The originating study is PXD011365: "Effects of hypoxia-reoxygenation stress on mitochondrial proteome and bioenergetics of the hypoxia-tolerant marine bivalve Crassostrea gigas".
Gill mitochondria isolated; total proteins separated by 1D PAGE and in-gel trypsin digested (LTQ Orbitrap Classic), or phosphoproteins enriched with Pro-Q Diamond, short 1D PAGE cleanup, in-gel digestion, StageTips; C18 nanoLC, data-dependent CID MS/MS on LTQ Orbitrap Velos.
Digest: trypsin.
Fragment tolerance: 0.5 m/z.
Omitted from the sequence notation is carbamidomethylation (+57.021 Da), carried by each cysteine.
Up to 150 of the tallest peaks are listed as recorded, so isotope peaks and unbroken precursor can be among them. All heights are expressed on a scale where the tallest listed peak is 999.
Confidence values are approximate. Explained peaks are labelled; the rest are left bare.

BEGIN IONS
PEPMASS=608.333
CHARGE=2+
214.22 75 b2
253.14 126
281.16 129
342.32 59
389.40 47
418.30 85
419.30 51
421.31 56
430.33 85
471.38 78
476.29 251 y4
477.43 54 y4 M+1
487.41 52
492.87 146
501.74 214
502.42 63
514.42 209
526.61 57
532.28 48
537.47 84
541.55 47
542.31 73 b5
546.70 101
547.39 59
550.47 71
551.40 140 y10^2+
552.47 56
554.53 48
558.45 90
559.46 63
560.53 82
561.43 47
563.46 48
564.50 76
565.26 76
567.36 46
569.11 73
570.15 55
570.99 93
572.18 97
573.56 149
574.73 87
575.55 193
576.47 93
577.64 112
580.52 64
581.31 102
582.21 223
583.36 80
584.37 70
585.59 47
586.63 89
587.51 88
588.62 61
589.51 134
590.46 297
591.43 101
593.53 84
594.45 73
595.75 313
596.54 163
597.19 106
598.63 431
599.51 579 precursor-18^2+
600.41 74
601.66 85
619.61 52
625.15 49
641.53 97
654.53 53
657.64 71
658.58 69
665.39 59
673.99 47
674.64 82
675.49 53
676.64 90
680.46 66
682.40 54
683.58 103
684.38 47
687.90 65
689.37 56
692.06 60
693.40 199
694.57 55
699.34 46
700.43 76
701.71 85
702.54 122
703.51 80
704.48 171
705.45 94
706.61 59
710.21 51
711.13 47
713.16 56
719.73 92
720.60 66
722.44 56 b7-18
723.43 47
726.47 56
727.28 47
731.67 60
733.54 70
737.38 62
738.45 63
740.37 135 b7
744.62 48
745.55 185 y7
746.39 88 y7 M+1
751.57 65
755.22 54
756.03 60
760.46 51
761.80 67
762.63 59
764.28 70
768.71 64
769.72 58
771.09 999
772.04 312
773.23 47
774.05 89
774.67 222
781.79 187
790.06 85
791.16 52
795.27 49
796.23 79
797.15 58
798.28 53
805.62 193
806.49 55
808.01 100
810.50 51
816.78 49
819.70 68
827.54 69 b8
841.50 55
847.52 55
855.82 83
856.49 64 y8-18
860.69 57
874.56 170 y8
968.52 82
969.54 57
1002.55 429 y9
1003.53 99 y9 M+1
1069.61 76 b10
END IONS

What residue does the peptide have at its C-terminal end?
Residue: lysine (K).

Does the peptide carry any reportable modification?
No, none.

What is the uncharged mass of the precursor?
The expression (m/z − 1.00728) × 2 evaluates to 1214.651 Da.

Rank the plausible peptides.
NVQEAVVSELK
ID confidence: 0.99

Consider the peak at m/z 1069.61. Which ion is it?
m/z 1069.61 is identified as b10, representing the first 10 residues (NVQEAVVSEL), charge 1+.

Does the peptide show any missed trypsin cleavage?
None.

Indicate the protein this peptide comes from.
Formin-like protein 2 (A0A8W8MBG2), residues 1013 to 1023 (not unique: other genes encoding it, 1).